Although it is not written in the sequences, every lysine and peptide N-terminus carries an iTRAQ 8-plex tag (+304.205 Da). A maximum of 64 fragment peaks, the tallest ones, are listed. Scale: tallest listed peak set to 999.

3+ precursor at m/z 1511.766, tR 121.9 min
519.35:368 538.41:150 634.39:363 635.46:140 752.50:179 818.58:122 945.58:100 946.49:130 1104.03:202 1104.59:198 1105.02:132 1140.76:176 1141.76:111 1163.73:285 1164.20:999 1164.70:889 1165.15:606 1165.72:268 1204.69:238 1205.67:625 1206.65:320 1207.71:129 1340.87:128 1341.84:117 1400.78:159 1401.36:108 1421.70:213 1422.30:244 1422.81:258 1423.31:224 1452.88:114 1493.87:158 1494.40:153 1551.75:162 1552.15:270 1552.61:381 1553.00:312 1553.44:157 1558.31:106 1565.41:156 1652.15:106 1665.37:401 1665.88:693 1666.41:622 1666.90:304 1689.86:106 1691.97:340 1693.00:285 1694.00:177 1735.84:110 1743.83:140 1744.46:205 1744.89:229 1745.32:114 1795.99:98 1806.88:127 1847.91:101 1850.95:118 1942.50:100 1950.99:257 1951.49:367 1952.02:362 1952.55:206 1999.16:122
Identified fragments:
ion	m/z
b2	519.35
y2	538.41
y3-NH3	634.39
y3-NH3 13C	635.46
y4	752.50
b6	945.58
b18++	1104.59
y8	1140.76
y8 13C	1141.76
y16++	1163.73
y10	1340.87
y10 13C	1341.84
y20++ or b11-H2O	1400.78
b21++	1421.70
y22++	1493.87
y23++	1558.31
y25++	1665.88
y13	1691.97
y13 13C	1693.00
y14	1806.88
y31++	1950.99
Plausible peptides: {"VDNALQSGNSQESVTEQ(deam)DSKDSTYSLSSTLTLSK": 0.40, "VDN(deam)ALQSGNSQESVTEQDSKDSTYSLSSTLTLSK": 0.35}
Observed mass: 4532.276 Da

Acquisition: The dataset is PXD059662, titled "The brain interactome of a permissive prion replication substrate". Organism: Mus musculus. Recorded for this sample: material: brain; treatment: in vivo formaldehyde crosslinking (transcardiac perfusion); extract: anti-PrP immunoprecipitation eluate (HuM-D18 Fab), tryptic peptides. Protein cleavage by trypsin. Instrument = Orbitrap Fusion; fragmentation = CID. Fragments were measured at unit resolution, so match them within 0.5 m/z.